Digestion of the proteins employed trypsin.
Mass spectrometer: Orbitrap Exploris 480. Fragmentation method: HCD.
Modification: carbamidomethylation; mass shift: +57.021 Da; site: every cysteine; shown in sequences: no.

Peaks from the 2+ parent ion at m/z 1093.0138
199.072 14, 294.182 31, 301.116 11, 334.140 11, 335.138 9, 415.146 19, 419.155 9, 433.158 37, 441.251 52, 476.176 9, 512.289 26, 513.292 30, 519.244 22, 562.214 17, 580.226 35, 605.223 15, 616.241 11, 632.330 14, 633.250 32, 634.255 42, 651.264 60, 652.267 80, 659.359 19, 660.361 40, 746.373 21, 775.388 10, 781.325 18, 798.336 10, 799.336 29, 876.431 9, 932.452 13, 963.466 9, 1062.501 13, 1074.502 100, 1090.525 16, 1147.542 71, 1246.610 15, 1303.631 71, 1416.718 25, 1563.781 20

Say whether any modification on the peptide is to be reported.
No reportable modification.

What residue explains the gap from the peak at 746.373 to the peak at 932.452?
Gap 186.079: tryptophan (W), residue mass 186.079.

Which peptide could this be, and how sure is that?
TGYNGEFLGVGGTWNLNEEK, 99%

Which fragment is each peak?
mz,ion
519.244,y4
632.330,y5
746.373,y6
932.452,y7
1090.525,y9
1147.542,y10
1246.610,y11
1303.631,y12
1416.718,y13
1563.781,y14
419.155,b4-NH3
476.176,b5-NH3
605.223,b6-NH3
301.116,internal NGE
334.140,internal GEF
335.138,internal GYN

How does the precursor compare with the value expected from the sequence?
The theoretical value, m/z 1093.0135, yields a relative error of +0.3 ppm.

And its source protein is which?
Protein snakeskin (H9JBU5), residues 29 to 48; number of other genes with the same peptide: 1.

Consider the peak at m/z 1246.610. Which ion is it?
The m/z 1246.610 peak is y11, meaning the last 11 residues (VGGTWNLNEEK), charge 1+.

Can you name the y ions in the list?
y4, y5, y6, y7, y9, y10, y11, y12, y13 and y14.